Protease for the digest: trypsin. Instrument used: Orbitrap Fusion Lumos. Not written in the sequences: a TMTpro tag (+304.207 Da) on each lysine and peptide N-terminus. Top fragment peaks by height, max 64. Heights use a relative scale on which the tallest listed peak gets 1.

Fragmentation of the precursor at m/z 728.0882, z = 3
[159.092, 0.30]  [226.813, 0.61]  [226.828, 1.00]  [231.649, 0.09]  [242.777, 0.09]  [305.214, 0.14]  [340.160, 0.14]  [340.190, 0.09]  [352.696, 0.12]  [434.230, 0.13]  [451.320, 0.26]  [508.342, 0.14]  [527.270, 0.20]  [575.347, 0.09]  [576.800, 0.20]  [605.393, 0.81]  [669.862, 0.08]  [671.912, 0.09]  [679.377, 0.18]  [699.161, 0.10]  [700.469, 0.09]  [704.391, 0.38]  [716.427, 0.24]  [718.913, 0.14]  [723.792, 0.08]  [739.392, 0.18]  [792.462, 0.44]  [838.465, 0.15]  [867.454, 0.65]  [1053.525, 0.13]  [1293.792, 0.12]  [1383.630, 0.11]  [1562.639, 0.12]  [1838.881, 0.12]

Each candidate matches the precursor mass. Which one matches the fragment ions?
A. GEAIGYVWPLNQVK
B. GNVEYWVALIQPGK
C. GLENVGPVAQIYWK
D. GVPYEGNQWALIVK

GNVEYWVALIQPGK, labeled B.

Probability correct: 99%
Labelled peaks: W immonium = 159.092 | cleaved tag = 305.214 | y1 = 451.320 | y2 = 508.342 | b3 = 575.347 | y3 = 605.393 | b4 = 704.391 | y4-NH3 = 716.427 | b5 = 867.454 | b6 = 1053.525